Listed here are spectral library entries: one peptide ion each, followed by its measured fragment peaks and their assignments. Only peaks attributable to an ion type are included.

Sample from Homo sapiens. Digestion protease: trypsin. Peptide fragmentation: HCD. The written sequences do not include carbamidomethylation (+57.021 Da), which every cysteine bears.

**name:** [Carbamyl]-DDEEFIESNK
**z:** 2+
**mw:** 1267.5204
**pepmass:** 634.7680
ProductMz  int  label
102.06  25.7  imm E
120.08  15.6  imm F
129.10  48.3  y1-18
130.09  15.0  y1-17
131.05  42.8  a1
147.11  22.4  y1
159.04  80.2  b1
217.08  20.1  int. ES
241.08  12.4  int. EE-18
243.13  7.4  int. IE
244.13  6.7  y2-17
245.08  66.3  int. DE
259.09  26.0  int. EE
261.16  33.1  y2
274.07  66.3  b2
348.19  90.5  y3
356.11  5.4  int. DEE-18
374.12  27.6  int. DEE
375.12  6.4  a3
385.10  15.0  b3-18
403.11  46.2  b3
459.22  43.3  y4-18
477.23  88.3  y4
514.14  15.6  b4-18
532.15  45.7  b4
590.31  100.0  y5
679.22  7.3  b5
737.38  76.5  y6
848.41  7.0  y7-18
866.42  48.4  y7
995.47  14.7  y8
1110.49  6.0  y9
$$$$
Assignment confidence: high, 99%

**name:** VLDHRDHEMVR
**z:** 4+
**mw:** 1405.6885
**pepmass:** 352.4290
ProductMz  int  label
110.07  39.0  imm H
175.12  40.6  y1
185.16  24.8  a2
213.16  5.8  b2
253.09  5.8  int. DH
274.19  20.3  y2
336.17  13.1  y5^2
360.51  100.0  y8^3
398.85  19.7  y9^3
405.23  45.0  y3
409.19  21.7  int. DHR
436.55  49.0  y10^3
471.73  17.7  y7^2
524.22  6.3  int. DHRD
531.26  5.1  y8-18^2
534.27  49.9  y4
540.26  76.5  y8^2
588.77  5.0  y9-18^2
589.26  5.1  y9-17^2
597.77  35.0  y9^2
671.33  18.2  y5
769.33  4.5  y6-17
$$$$
Assignment confidence: high, 99%